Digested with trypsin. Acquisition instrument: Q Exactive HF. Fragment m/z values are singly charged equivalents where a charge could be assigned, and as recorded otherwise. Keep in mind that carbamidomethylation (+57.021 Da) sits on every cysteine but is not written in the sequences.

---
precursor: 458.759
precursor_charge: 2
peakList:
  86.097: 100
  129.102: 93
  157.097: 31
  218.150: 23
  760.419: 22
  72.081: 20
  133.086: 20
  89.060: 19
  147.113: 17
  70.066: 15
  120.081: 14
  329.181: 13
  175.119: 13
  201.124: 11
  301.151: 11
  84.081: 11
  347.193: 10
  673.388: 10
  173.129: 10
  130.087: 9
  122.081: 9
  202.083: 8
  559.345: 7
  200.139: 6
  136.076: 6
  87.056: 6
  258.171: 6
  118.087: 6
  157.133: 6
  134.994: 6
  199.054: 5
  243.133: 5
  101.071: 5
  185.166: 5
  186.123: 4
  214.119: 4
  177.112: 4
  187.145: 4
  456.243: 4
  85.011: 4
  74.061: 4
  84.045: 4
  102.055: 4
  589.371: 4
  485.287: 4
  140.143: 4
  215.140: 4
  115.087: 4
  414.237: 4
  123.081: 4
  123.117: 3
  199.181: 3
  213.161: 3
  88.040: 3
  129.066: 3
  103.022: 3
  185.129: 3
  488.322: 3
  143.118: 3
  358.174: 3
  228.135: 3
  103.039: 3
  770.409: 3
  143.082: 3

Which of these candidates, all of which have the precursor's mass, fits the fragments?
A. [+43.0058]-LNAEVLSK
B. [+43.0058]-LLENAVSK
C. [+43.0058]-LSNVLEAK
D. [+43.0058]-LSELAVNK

Answer: C
The b and y ion matches total 4 for A, 4 for B, 9 for C and 5 for D.

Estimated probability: 90%
Assignments: 72.08: V immonium | 84.05: E-H2O immonium | 84.08: K-NH3 immonium | 86.10: L/I immonium | 87.06: N immonium | 102.06: E immonium | 129.10: a1 | 130.09: y1-NH3 | 147.11: y1 | 157.10: b1 | 185.17: int. VL-CO | 186.12: int. NV-CO | 200.14: y2-H2O | 201.12: y2-NH3 | 202.08: int. SN | 213.16: int. VL | 214.12: int. NV | 215.14: int. LE-CO | 218.15: y2 | 243.13: int. LE | 301.15: int. SNV | 329.18: y3-H2O | 347.19: y3 | 358.17: b3 | 414.24: int. SNVL | 456.24: int. NVLE | 559.35: y5 | 673.39: y6 | 760.42: y7 | 770.41: b7